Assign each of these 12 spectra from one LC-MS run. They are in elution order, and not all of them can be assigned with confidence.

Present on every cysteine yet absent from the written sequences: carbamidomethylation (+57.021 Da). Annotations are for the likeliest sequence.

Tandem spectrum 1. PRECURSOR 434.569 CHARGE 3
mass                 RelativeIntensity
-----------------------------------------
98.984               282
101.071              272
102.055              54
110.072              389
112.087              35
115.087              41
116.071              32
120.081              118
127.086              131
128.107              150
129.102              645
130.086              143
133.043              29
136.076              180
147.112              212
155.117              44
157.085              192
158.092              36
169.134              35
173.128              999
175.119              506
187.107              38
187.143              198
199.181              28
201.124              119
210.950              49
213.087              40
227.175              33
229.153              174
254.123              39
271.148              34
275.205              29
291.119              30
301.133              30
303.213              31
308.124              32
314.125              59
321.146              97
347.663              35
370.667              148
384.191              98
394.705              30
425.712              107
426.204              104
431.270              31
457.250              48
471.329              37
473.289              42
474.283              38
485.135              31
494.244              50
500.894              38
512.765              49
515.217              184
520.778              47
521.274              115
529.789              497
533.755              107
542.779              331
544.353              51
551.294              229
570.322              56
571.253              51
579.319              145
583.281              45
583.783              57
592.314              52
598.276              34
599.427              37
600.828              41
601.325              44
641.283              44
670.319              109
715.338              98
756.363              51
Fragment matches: 173.128: a2; 175.119: y1; 542.779: y8-NH3++; 101.071: Q immonium; 551.294: y8++; 201.124: b2; 715.338: b6; 102.055: E immonium; 592.314: y9-NH3++; 457.250: y3-NH3; 583.281: b5-NH3; 601.325: y9++ isotope; 600.828: y9++; 474.283: y3; 158.092: y1-NH3; 112.087: R-NH3 immonium
Call: TVNREDLQK(carb)R
How sure: 0.70
Other candidates: something unlisted (confidence 0.30)

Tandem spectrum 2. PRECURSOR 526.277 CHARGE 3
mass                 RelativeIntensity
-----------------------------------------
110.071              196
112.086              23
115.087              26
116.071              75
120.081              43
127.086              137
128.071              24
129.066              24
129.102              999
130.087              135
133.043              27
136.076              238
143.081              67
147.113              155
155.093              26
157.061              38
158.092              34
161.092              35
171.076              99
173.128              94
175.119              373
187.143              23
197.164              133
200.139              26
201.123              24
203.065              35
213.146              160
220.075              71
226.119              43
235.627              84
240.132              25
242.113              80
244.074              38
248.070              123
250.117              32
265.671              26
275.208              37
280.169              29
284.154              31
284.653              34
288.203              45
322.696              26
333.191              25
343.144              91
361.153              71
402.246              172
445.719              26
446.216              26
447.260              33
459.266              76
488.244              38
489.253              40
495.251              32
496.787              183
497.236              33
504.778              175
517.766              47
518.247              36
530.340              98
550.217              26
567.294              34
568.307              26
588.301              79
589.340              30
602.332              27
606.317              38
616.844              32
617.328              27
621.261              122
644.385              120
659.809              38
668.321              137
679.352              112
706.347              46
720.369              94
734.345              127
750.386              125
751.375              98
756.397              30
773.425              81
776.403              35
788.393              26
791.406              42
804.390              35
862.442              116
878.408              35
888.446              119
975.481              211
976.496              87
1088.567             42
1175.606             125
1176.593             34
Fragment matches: none
Call: no reliable match

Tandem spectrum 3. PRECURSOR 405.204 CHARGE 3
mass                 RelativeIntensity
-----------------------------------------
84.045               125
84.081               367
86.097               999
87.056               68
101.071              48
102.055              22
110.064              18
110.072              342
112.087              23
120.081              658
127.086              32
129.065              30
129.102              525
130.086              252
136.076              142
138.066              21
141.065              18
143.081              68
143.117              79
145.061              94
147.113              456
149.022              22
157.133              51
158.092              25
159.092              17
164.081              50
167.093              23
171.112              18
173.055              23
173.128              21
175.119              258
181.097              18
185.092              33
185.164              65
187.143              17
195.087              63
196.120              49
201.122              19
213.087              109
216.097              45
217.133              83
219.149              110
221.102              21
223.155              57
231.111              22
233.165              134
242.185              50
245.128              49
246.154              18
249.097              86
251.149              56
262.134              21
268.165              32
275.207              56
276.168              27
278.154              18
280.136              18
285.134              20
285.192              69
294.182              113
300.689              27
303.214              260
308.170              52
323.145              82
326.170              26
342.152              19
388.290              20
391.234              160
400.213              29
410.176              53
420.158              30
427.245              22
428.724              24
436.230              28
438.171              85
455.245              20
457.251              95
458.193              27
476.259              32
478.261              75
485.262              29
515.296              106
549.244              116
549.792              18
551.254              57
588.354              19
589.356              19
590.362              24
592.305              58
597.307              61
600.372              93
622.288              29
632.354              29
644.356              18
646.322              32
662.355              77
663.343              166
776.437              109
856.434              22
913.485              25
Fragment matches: 86.097: L/I immonium; 120.081: F immonium; 129.102: y1-H2O; 147.113: y1; 84.081: K-NH3 immonium; 110.072: H immonium; 130.086: y1-NH3; 663.343: y6; 391.234: y3; 84.045: Q-NH3 immonium; 294.182: y2; 776.437: y7; 457.251: y8++; 145.061: a2; 438.171: b4; 217.133: internal-PF-CO; 323.145: internal-GQH; 478.261: y4; 87.056: N immonium; 592.305: y5; 551.254: b5; 223.155: internal-HI-CO; 251.149: internal-HI; 410.176: a4; 245.128: internal-PF; 196.120: y3++; 101.071: Q immonium; 185.092: internal-SP; 646.322: y6-NH3; 420.158: b4-H2O; 622.288: b6; 436.230: internal-GQHI; 276.168: y2-H2O; 913.485: y8; 173.055: b2; 549.792: y10++
Call: N(deam)GQHIANSPFK
How sure: 0.99
Other candidates: n/a
Chemical formula: C53H80N16O17
Intensity explained: 64%
Order not shown by the fragments: none

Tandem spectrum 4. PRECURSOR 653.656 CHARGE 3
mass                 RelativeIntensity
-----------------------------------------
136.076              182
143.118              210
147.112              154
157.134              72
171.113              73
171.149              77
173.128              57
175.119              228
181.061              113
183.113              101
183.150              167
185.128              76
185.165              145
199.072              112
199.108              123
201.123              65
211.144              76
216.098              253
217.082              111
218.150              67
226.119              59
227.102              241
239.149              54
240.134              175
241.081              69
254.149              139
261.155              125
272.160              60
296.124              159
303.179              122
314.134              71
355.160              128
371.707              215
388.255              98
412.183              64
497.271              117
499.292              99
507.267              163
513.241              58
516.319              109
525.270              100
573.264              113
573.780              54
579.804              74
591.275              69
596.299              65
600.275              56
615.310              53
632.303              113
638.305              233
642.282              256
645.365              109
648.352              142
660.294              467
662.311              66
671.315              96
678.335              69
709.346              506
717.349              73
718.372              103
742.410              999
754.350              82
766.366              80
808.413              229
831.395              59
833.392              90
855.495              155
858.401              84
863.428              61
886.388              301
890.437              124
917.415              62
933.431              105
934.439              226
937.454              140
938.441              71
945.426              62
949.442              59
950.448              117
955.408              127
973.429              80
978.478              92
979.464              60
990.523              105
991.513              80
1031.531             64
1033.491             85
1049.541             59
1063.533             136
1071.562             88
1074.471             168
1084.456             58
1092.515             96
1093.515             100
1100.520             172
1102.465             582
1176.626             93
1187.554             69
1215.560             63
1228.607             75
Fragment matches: 709.346: y6; 216.098: b2; 638.305: y5; 808.413: y7; 175.119: y1; 136.076: Y immonium; 1100.520: y9; 507.267: y4; 937.454: y8; 199.072: b2-NH3; 1228.607: y10
Call: SQEEQKKYEVAMANFR via the M+1 peak
How sure: 0.99
Other candidates: n/a
Chemical formula: C84H132N24O28S
Intensity explained: 17%
Order not shown by the fragments: S1-Q2, E3-K6, A13-F15

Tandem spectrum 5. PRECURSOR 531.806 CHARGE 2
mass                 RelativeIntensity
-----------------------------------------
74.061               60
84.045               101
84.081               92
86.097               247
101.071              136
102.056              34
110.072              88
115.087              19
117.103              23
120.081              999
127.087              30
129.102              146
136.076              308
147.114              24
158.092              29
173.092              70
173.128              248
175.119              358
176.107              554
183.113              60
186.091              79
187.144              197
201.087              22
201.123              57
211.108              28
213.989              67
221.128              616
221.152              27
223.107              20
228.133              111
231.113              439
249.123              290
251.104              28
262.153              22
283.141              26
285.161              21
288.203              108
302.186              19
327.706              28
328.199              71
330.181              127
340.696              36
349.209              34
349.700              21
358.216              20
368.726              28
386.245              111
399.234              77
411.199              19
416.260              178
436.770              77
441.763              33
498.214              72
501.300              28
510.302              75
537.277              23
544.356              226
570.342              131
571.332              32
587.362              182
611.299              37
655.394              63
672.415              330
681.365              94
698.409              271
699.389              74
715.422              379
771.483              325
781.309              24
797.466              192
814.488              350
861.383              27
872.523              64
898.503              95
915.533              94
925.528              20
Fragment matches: 120.081: F immonium; 221.128: a2; 231.113: b2-H2O; 715.422: y5; 175.119: y1; 814.488: y6; 249.123: b2; 173.128: internal-TV-CO; 86.097: L/I immonium; 797.466: y6-NH3; 587.362: y4; 416.260: y3; 101.071: Q immonium; 330.181: b3-H2O; 228.133: internal-VQ; 288.203: y2; 84.045: Q-NH3 immonium; 898.503: y7-NH3; 915.533: y7; 399.234: y3-NH3; 74.061: T immonium; 183.113: internal-TV-H2O; 201.123: internal-TV; 158.092: y1-NH3; 349.700: y5-NH3++; 358.216: y5++
Call: FTVQK(carb)QLR
How sure: 0.90
Other candidates: n/a
Chemical formula: C47H79N15O13
Intensity explained: 56%
Order not shown by the fragments: none

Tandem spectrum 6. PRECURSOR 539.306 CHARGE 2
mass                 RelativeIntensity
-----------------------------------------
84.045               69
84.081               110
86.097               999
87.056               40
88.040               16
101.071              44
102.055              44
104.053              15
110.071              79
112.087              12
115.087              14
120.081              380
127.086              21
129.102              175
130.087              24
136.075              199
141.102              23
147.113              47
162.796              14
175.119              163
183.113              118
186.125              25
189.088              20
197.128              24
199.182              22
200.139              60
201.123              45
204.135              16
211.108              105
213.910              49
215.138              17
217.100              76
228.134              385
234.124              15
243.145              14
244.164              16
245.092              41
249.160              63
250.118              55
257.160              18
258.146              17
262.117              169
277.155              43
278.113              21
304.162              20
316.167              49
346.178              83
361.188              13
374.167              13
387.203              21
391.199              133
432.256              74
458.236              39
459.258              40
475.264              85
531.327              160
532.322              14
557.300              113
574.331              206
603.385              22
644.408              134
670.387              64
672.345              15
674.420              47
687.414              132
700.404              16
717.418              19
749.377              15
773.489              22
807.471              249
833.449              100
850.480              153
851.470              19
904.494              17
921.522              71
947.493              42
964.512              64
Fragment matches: 86.097: L/I immonium; 228.134: b2; 574.331: y4; 136.075: Y immonium; 175.119: y1; 850.480: y6; 391.199: b3; 687.414: y5; 557.300: y4-NH3; 211.108: b2-NH3; 833.449: y6-NH3; 475.264: y3; 84.045: E-H2O immonium; 670.387: y5-NH3; 249.160: internal-YL-CO; 200.139: a2; 250.118: internal-NY-CO; 102.055: E immonium; 277.155: internal-YL; 947.493: y7-NH3; 87.056: N immonium; 458.236: y3-NH3; 278.113: internal-NY; 304.162: y2; 374.167: b3-NH3; 112.087: R-NH3 immonium
Call: INYLVK(carb)ER
How sure: 0.90
Other candidates: n/a
Chemical formula: C48H80N14O14
Intensity explained: 54%
Order not shown by the fragments: I1-N2

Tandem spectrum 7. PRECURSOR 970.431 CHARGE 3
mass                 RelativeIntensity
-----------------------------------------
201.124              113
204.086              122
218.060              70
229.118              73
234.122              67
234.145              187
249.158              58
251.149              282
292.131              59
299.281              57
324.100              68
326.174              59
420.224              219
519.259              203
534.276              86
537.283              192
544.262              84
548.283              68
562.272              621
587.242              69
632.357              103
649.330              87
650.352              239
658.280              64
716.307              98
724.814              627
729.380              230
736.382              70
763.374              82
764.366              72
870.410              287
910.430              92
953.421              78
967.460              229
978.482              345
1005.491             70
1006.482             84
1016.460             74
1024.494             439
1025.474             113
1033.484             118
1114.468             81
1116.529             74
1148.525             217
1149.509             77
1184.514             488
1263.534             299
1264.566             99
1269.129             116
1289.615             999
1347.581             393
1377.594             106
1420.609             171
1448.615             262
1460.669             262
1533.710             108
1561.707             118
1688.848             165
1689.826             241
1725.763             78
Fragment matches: 724.814: b13++; 562.272: b5; 1184.514: y10; 1024.494: y9; 1347.581: y11; 1263.534: b11; 870.410: b8; 1448.615: b13; 1460.669: y12; 967.460: y8; 420.224: y3; 1148.525: b10; 234.145: y2; 1561.707: b14; 1033.484: b9; 1533.710: a14; 1377.594: b12; 716.307: b13-NH3++; 910.430: y7; 649.330: y5; 534.276: a5; 544.262: b5-H2O; 1006.482: y9-H2O; 763.374: y6; 1016.460: b9-NH3; 229.118: b4-H2O++; 218.060: internal-CG; 1005.491: a9; 587.242: internal-PPNYD; 548.283: y4; 324.100: internal-YC
Call: RGFNSPPNYDDNALYCGGFNTQWSK via the M+1 peak
How sure: 0.99
Other candidates: n/a
Chemical formula: C128H178N36O41S
Intensity explained: 57%
Order not shown by the fragments: R1-S5, P6-N8, S24-K25

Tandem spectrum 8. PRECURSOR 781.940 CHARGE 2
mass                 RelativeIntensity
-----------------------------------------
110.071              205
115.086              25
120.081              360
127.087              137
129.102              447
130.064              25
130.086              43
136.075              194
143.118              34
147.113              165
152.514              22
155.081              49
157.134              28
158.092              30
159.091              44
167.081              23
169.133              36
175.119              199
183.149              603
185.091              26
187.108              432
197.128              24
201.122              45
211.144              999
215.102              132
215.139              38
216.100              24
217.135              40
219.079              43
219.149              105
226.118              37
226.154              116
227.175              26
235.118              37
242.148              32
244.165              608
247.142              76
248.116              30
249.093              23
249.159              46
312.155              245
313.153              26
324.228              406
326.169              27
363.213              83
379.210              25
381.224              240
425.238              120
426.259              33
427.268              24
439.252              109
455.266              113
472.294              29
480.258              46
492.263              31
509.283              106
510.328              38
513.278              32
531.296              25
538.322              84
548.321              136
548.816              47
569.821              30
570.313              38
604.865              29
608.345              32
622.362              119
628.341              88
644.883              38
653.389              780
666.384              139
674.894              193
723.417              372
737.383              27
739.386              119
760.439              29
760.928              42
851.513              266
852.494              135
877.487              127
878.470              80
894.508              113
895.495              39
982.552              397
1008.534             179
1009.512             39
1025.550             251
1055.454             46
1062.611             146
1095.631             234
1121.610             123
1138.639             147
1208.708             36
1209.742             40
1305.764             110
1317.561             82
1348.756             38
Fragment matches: 244.165: y2; 129.102: y1-H2O; 187.108: a2; 324.228: internal-PLL; 723.417: y6; 1025.550: y8; 312.155: b3; 381.224: y3; 110.071: H immonium; 674.894: y11++; 1008.534: y8-NH3; 147.113: y1; 1138.639: y9; 666.384: y11-NH3++; 215.102: b2; 877.487: y7-NH3; 1121.610: y9-NH3; 425.238: b4; 622.362: y5; 226.154: y2-H2O; 894.508: y7; 455.266: internal-PLLM; 439.252: y7-NH3++; 509.283: y4; 538.322: b5; 363.213: y3-H2O; 480.258: internal-TLQH; 130.086: y1-NH3; 510.328: a5; 1348.756: y11; 513.278: y8++; 492.263: y4-NH3; 569.821: y9++; 379.210: internal-LQH
Call: DVPLLMK(carb)TLQHPK
How sure: 0.90
Other candidates: n/a
Chemical formula: C70H119N19O19S
Intensity explained: 46%
Order not shown by the fragments: D1-V2

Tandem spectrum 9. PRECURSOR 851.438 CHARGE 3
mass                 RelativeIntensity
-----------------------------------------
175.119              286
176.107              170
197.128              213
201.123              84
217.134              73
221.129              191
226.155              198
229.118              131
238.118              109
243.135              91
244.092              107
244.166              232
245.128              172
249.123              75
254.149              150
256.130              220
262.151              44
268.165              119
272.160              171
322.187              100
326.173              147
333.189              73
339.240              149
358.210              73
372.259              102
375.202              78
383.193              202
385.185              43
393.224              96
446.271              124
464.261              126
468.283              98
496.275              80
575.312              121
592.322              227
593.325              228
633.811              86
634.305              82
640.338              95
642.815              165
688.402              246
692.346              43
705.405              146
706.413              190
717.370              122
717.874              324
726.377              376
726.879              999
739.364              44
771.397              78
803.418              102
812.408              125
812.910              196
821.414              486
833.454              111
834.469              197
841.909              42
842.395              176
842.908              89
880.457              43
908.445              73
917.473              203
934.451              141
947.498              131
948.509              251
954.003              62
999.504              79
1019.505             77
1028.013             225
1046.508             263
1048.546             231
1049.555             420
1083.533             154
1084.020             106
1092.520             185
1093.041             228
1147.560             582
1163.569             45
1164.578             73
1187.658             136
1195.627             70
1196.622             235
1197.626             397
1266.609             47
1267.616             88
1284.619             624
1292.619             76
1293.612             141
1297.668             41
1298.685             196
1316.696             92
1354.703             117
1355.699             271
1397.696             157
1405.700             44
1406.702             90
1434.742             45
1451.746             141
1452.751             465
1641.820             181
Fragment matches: 1284.619: y11; 1147.560: y10; 821.414: y14++; 175.119: y1; 1046.508: y9; 688.402: y6; 1028.013: y18++; 917.473: y8; 383.193: internal-GPVE; 812.910: y14-NH3++; 1092.520: y19++; 1641.820: y14; 245.128: y2-NH3; 272.160: internal-IAS; 642.815: y11++; 1397.696: y12; 1083.533: y19-H2O++; 254.149: internal-GPV; 326.173: internal-PVE; 934.451: y16-NH3++; 812.408: y14-H2O++; 446.271: y4; 575.312: y5; 268.165: b3; 1084.020: y19-NH3++; 803.418: y7; 468.283: a5; 1267.616: y11-H2O isotope; 633.811: y11-H2O++; 634.305: y11-NH3++; 496.275: b5; 999.504: y17++; 1019.505: y18-NH3++; 333.189: y3; 358.210: internal-PFL; 1266.609: y11-H2O; 262.151: y2
Call: LGPVEGLQDPFLHTENDIEIASR via the M+2 peak
How sure: 0.99
Other candidates: n/a
Chemical formula: C112H176N30O38
Intensity explained: 39%
Order not shown by the fragments: L1-P3, L7-D9, P10-F11

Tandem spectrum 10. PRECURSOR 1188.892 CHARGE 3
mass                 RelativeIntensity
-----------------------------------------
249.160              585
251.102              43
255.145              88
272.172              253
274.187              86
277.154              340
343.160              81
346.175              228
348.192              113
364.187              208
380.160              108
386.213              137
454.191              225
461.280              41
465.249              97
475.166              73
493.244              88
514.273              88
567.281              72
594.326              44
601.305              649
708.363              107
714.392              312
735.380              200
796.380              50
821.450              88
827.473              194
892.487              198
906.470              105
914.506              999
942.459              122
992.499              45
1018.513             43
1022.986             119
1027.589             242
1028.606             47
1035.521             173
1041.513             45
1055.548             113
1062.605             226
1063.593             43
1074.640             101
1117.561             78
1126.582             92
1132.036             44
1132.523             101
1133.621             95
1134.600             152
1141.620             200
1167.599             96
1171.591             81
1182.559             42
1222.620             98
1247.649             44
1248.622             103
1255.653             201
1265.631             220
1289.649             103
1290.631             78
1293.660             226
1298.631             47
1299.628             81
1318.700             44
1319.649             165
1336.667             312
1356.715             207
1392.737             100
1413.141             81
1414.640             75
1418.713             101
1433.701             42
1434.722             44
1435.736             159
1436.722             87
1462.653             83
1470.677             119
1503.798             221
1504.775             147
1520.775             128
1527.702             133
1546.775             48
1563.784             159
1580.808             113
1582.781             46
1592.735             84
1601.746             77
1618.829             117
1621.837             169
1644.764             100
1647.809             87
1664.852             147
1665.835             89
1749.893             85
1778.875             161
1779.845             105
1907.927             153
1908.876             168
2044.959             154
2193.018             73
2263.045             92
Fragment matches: 914.506: y8; 601.305: y5; 249.160: a2; 277.154: b2; 714.392: y6; 272.172: y2; 1027.589: y9; 346.175: b3-H2O; 1503.798: y13; 364.187: b3; 1356.715: y12; 1255.653: y11; 1141.620: y10; 827.473: y7; 1778.875: y15; 2044.959: y17; 1907.927: y16; 386.213: y3; 1470.677: y25++; 1022.986: y17++; 1618.829: y14; 348.192: internal-SFL; 465.249: internal-FVAF; 2263.045: y19; 255.145: y2-NH3; 493.244: b4-H2O; 514.273: y4; 1413.141: y24++; 1298.631: y22++; 1132.036: y19++; 251.102: internal-YS; 1182.559: parent-H2O+++
Call: LYSFLDDNSFVAFHECDFTNNISLISQNPR via the M+1 peak
How sure: 0.95
Other candidates: n/a
Chemical formula: C159H231N41O51S
Intensity explained: 48%
Order not shown by the fragments: L1-Y2, F4-L5, D7-N8, S9-V11, A12-F13, P29-R30

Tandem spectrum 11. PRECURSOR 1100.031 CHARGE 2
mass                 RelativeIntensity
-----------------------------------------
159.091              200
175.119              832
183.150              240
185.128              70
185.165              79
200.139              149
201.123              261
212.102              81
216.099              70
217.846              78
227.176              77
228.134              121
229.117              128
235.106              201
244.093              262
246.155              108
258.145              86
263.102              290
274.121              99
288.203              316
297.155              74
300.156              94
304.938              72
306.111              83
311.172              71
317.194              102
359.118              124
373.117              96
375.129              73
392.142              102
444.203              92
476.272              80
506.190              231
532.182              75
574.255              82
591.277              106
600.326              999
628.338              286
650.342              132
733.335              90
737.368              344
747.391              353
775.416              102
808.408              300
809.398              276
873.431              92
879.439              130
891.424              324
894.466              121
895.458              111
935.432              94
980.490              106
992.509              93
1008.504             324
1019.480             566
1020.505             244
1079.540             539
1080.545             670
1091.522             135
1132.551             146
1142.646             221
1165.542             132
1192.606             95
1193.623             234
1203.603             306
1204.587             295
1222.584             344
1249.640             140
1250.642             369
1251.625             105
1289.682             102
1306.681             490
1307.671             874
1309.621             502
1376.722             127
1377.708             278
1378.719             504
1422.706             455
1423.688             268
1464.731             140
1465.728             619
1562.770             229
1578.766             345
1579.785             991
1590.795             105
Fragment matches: 600.326: y5; 175.119: y1; 1080.545: y9 isotope; 1465.728: y14 isotope; 1079.540: y9; 1378.719: y13 isotope; 1306.681: y12; 1250.642: y11 isotope; 747.391: y6; 1578.766: y15; 1008.504: y8; 263.102: b2; 1377.708: y13; 506.190: b4; 235.106: a2; 159.091: W immonium; 1464.731: y14; 1249.640: y11; 359.118: internal-DEN; 228.134: internal-GGI; 894.466: y7; 246.155: y2; 392.142: b3; 317.194: y3; 1192.606: y10; 216.099: internal-SAG
Call: FDENINSAGGIANFFPWAAR via the M+2 peak
How sure: 0.95
Other candidates: n/a
Chemical formula: C101H141N27O29
Intensity explained: 42%
Order not shown by the fragments: F1-D2, P16-W17

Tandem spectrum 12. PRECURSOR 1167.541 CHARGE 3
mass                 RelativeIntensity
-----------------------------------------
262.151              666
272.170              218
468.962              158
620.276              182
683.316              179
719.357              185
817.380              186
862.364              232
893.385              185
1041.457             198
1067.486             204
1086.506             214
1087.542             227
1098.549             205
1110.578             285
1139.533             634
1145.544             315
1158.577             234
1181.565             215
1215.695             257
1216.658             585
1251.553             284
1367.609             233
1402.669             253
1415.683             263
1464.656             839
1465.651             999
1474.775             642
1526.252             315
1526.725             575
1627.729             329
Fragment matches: 1465.651: y13 isotope; 1464.656: y13; 262.151: y2; 1526.725: y27-NH3++; 1627.729: y14; 1367.609: y12; 1067.486: y18++; 719.357: y6; 620.276: y5
Call: IN(deam)SGGCYTVGGQGLLFFVYPSNGNFEVWGDSR via the M+2 peak
How sure: 0.40
Other candidates: INSGGCYTVGGQ(deam)GLLFFVYPSNGNFEVWGDSR via the M+2 peak (confidence 0.10); INSGGCYTVGGQGLLFFVYPSNGNFEVWGDSR via the M+3 peak (confidence 0.10); something unlisted (confidence 0.40)

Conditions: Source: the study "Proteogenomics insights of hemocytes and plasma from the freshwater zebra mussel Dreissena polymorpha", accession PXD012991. The sample was prepared from Dreissena polymorpha. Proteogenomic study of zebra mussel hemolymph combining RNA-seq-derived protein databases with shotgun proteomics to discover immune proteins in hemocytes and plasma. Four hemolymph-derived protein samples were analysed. The digest was prepared with trypsin. Tandem mass spectra were obtained on Q Exactive.